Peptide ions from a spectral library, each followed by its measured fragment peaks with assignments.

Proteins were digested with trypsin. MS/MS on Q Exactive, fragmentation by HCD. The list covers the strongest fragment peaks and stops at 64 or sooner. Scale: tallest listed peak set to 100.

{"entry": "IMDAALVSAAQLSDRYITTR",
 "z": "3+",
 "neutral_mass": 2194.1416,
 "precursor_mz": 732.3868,
 "mzs": [120.081, 124.112, 127.039, 129.102, 130.087, 136.076, 147.113, 157.133, 158.092, 159.076, 169.098, 169.134, 173.129, 175.119, 183.149, 185.129, 185.165, 186.123, 187.059, 187.072, 187.144, 197.129, 199.108, 201.123, 202.082, 205.070, 209.091, 211.144, 215.139, 217.137, 226.119, 227.102, 229.070, 234.146, 235.118, 240.134, 245.132, 247.076, 256.165, 258.109, 318.112, 356.144, 360.155, 371.191, 377.215, 389.149, 405.235, 416.251, 502.232, 653.362, 662.356, 697.873, 723.967, 741.389, 790.923, 809.468, 847.465, 882.984, 918.502, 967.511, 976.017, 994.493, 1041.534, 1107.583],
 "intensities": [19, 9, 18, 100, 11, 24, 13, 7, 7, 11, 7, 90, 7, 43, 7, 9, 8, 12, 9, 12, 12, 8, 8, 8, 8, 8, 9, 8, 8, 70, 12, 8, 7, 7, 7, 12, 15, 16, 10, 46, 23, 7, 26, 28, 7, 16, 23, 9, 10, 10, 9, 12, 8, 43, 47, 16, 43, 28, 29, 7, 53, 12, 16, 8],
 "ann": ["", "", "", "", "", "Y immonium", "", "int. AL-CO", "y1-NH3", "int. SA", "", "", "int. LS-CO", "y1", "", "int. AL", "", "", "", "int. DA", "int. IT-CO", "int. IT-H2O", "", "int. LS", "", "", "", "", "int. IT", "a2", "", "", "", "", "", "", "b2", "int. MD", "int. AAL", "int. DAA", "int. MDA", "", "b3", "int. DAAL", "y3", "int. MDAA", "y6²⁺", "", "b5", "y5", "y11²⁺", "y12²⁺", "", "y13²⁺", "y14²⁺", "y6", "y15²⁺", "y16²⁺", "y17²⁺", "y18-NH3²⁺", "y18²⁺", "y8-NH3", "y19²⁺", "y9-NH3"]}
Confidence: almost certain, 99%

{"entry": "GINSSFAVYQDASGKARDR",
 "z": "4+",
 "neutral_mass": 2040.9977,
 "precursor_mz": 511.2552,
 "mzs": [120.081, 129.066, 129.102, 130.086, 136.076, 143.118, 147.112, 157.061, 159.076, 169.133, 171.113, 173.128, 174.087, 175.119, 181.096, 185.091, 186.123, 187.144, 195.113, 197.128, 201.123, 202.082, 203.102, 207.112, 212.139, 215.139, 219.113, 226.119, 235.106, 235.142, 240.134, 251.150, 252.664, 253.093, 257.158, 271.104, 304.129, 306.144, 337.716, 380.243, 421.733, 422.772, 430.738, 440.263, 465.296, 474.306, 487.771, 488.253, 502.813, 543.769, 552.281, 556.301, 625.286, 633.812, 656.340, 675.333, 683.346, 686.358, 699.374, 718.865, 739.410, 756.371, 792.399, 835.919],
 "intensities": [51, 9, 100, 16, 77, 97, 13, 9, 6, 7, 17, 14, 9, 64, 9, 13, 7, 61, 11, 6, 7, 18, 6, 13, 6, 15, 8, 6, 9, 6, 11, 6, 6, 7, 6, 8, 8, 8, 8, 7, 6, 15, 38, 17, 100, 15, 6, 16, 27, 14, 15, 12, 8, 34, 22, 6, 17, 8, 7, 22, 6, 10, 11, 9],
 "ann": ["F immonium", "", "", "", "Y immonium", "a2", "", "", "int. AS", "", "b2", "", "int. NS-CO", "y1", "", "", "int. GK", "", "", "", "", "int. NS", "", "int. SF-CO", "", "", "int. FA", "", "int. SF", "", "", "", "", "", "a3", "", "", "int. SFA", "", "", "y8-H2O²⁺", "", "y8²⁺", "", "", "", "", "y9²⁺", "", "y10-NH3²⁺", "y10²⁺", "", "", "y11²⁺", "", "", "y12²⁺", "", "", "y13²⁺", "", "", "y14²⁺", "y15²⁺"]}
Confidence: almost certain, 99%

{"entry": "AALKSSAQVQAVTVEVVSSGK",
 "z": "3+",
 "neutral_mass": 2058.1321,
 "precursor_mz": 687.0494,
 "mzs": [120.081, 127.039, 129.066, 129.102, 130.087, 136.075, 143.081, 143.118, 147.113, 171.112, 173.128, 175.119, 183.113, 186.123, 187.143, 195.113, 200.103, 201.123, 204.134, 211.107, 216.782, 228.134, 229.118, 240.099, 240.133, 242.186, 244.092, 254.149, 256.165, 291.166, 299.172, 328.188, 330.166, 353.220, 374.160, 378.197, 379.210, 411.225, 428.746, 429.235, 477.267, 482.258, 500.271, 502.269, 510.291, 528.298, 558.327, 576.335, 590.331, 599.333, 601.331, 615.346, 629.362, 646.389, 669.403, 705.377, 740.402, 757.419, 804.446, 856.490, 905.492, 1004.562, 1055.581, 1075.603],
 "intensities": [23, 9, 9, 100, 9, 17, 20, 10, 15, 9, 28, 19, 14, 8, 8, 7, 18, 36, 16, 8, 11, 29, 21, 7, 8, 9, 7, 11, 8, 27, 15, 12, 19, 7, 7, 67, 26, 7, 9, 27, 40, 7, 7, 11, 8, 19, 8, 29, 7, 7, 9, 18, 25, 11, 7, 42, 9, 80, 27, 23, 51, 18, 8, 20],
 "ann": ["", "", "", "y1-H2O", "y1-NH3", "", "b2", "int. AV-CO", "y1", "int. AV", "int. VT-CO", "", "int. VT-H2O", "y2-H2O", "", "", "int. AQ", "int. VT", "y2", "int. VE-H2O", "", "int. QV", "int. VE", "", "", "int. LK", "", "", "b3", "y3", "int. AQV", "int. VEV", "int. TVE", "", "", "y4", "b8²⁺", "", "b9²⁺", "int. VTVE", "y5", "", "", "", "", "b11²⁺", "b6", "y6", "", "", "", "", "b7", "", "", "y7", "", "b8", "y8", "b9", "y9", "y10", "b11", "y11"]}
Confidence: almost certain, 99%